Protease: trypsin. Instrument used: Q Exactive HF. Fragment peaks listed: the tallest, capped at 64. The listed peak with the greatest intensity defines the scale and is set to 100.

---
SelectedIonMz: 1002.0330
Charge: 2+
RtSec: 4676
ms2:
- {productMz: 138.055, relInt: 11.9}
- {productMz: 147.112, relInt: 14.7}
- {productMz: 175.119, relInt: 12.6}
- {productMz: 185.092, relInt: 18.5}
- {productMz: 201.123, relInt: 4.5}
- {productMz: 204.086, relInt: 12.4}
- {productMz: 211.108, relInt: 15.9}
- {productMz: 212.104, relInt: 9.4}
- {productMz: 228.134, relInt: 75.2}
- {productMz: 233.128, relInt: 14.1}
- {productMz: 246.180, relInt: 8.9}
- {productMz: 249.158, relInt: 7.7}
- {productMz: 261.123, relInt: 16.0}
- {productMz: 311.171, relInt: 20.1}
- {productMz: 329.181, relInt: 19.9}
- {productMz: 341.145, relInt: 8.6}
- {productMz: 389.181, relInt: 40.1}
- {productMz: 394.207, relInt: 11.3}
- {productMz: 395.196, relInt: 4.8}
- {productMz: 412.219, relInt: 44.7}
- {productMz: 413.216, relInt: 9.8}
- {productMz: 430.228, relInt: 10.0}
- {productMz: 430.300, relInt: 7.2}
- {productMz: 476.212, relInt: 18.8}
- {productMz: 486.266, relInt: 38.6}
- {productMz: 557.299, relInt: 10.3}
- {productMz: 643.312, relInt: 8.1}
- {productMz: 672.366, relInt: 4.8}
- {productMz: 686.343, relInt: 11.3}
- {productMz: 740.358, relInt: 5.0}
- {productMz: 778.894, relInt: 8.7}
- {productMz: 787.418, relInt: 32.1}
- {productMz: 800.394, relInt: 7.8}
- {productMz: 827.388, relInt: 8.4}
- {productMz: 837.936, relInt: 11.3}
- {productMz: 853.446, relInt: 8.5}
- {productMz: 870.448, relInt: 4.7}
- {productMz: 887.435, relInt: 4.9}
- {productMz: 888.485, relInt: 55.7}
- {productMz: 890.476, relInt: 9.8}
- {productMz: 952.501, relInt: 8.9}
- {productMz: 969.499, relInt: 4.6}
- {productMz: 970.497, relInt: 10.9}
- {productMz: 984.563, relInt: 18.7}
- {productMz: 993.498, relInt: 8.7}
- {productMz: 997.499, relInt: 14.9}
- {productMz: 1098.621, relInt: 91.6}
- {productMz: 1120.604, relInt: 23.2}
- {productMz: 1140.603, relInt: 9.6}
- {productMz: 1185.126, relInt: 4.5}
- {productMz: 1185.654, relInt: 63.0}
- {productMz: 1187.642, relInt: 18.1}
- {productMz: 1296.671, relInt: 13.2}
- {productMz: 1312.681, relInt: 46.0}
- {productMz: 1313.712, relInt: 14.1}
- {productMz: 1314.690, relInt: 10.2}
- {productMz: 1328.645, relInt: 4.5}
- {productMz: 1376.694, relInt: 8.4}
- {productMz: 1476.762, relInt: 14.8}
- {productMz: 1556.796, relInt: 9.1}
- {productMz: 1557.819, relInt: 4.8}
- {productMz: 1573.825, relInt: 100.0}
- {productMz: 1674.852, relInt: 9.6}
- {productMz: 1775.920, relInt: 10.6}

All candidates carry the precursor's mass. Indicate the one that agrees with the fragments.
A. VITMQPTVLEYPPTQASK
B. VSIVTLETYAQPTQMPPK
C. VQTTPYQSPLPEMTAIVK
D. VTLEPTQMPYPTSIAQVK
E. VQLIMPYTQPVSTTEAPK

Result: C, VQTTPYQSPLPEMTAIVK.

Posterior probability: 0.99
What each peak is:
ion	m/z
y1	147.11
int(SP)	185.09
b2-NH3	211.11
b2	228.13
int(PY-CO)	233.13
y2	246.18
int(PY)	261.12
b3-H2O	311.17
b3	329.18
int(PYQ)	389.18
b4-H2O	412.22
b4	430.23
y4	430.30
int(PYQS)	476.21
int(PEMTAI)	643.31
y14(2+)	787.42
b7-H2O	800.39
y15(2+)	837.94
y8	888.49
y17(2+)	952.50
y10	1098.62
y11	1185.65
y12-NH3	1296.67
y12	1313.71
y13	1476.76
y14-NH3	1556.80
y14	1573.83
y16	1775.92